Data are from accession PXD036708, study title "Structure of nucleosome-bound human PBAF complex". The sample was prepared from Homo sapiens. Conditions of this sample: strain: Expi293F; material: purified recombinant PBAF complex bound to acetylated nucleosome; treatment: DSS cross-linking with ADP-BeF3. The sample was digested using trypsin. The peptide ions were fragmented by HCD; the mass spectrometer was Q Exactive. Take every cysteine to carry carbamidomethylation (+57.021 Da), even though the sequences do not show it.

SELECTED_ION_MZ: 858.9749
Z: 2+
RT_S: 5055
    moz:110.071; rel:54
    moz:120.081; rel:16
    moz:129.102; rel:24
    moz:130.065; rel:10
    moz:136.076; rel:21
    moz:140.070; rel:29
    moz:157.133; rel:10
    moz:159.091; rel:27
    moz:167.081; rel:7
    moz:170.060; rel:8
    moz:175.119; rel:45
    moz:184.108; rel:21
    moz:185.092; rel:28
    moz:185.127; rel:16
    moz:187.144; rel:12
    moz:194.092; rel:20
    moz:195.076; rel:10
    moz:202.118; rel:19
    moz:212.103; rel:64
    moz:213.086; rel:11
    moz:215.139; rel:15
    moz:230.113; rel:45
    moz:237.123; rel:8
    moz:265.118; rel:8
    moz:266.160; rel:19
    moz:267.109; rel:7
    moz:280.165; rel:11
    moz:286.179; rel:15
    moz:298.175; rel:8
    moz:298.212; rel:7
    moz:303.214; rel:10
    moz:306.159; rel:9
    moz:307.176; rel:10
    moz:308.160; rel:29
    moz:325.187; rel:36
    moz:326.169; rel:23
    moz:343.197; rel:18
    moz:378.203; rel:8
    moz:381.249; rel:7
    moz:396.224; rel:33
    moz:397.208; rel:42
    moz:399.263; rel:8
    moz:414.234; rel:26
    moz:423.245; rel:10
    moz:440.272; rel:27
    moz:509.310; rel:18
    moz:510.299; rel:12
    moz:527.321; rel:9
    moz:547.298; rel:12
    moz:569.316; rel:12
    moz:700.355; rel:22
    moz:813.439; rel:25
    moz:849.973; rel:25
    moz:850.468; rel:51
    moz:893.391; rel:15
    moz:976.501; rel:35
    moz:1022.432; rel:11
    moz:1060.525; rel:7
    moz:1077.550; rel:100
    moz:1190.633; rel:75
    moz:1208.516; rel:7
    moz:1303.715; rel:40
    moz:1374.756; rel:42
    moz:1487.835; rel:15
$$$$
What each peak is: 175.12 = y1; 303.21 = y2; 440.27 = y3; 569.32 = y4; 700.36 = y5; 813.44 = y6; 976.50 = y7; 1077.55 = y8; 1190.63 = y9; 1303.72 = y10; 1374.76 = y11; 1487.84 = y12; 230.11 = b2; 343.20 = b3; 414.23 = b4; 527.32 = b5; 423.25 = y3-NH3; 1060.53 = y8-NH3; 212.10 = b2-H2O; 213.09 = b2-NH3; 325.19 = b3-H2O; 326.17 = b3-NH3; 396.22 = b4-H2O; 397.21 = b4-NH3; 509.31 = b5-H2O; 202.12 = a2; 849.97 = parent-H2O++; 850.47 = parent-NH3++; 157.13 = internal IA-CO; 185.13 = internal IA; 187.14 = internal TI-CO; 215.14 = internal TI; 237.12 = internal TY-CO; 265.12 = internal TY; 266.16 = internal HK; 267.11 = internal EH; 298.21 = internal IAL; 378.20 = internal ITY; 399.26 = internal TIAL; 110.07 = immonium H; 136.08 = immonium Y
Sequence: QTIALITYLMEHKR (confidence 0.99)
Modified residues: none
Chemical formula: C77H129N21O21S
Explained intensity: 76%
Neutral mass: 1715.935 Da
Termini: one end was not made by the enzyme